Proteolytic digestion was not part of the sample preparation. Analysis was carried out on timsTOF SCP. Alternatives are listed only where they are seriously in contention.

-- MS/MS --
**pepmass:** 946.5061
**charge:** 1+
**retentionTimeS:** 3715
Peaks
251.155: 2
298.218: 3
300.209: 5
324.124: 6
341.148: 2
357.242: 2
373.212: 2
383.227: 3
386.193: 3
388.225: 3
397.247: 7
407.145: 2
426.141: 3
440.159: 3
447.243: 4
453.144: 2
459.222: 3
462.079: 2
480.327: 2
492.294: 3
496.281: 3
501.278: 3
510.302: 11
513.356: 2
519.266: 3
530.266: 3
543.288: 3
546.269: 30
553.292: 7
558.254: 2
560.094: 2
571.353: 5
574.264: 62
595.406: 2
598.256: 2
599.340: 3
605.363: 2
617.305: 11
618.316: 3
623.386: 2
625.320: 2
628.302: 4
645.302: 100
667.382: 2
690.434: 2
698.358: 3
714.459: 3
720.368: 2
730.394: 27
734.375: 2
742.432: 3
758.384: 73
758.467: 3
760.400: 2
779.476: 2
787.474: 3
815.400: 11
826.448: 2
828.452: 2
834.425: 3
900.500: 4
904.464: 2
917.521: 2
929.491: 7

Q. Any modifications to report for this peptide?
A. Yes, the peptide has cyclisation to pyroglutamate on the N-terminus.

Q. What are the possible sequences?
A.
- (-17.03)-QPDLHAIGL | 0.99

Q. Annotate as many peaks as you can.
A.
251.155  internal LH
324.124  b3+
510.302  y5+
546.269  a5+
574.264  b5+
617.305  a6+
618.316  a6+ iso1
623.386  y6+
645.302  b6+
730.394  a7+
758.384  b7+
815.400  b8+
929.491  precursor-NH3+

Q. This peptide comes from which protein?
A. DNA repair protein complementing XP-C cells (XPC, Q01831), residues 226 to 234.

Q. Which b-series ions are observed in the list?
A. b3, b5, b6, b7 and b8.

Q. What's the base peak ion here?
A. m/z 645.302, ion b6+, the first 6 residues (QPDLHA), charge 1+.

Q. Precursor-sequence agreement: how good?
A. A theoretical m/z of 946.4993 puts the error at +7.2 ppm.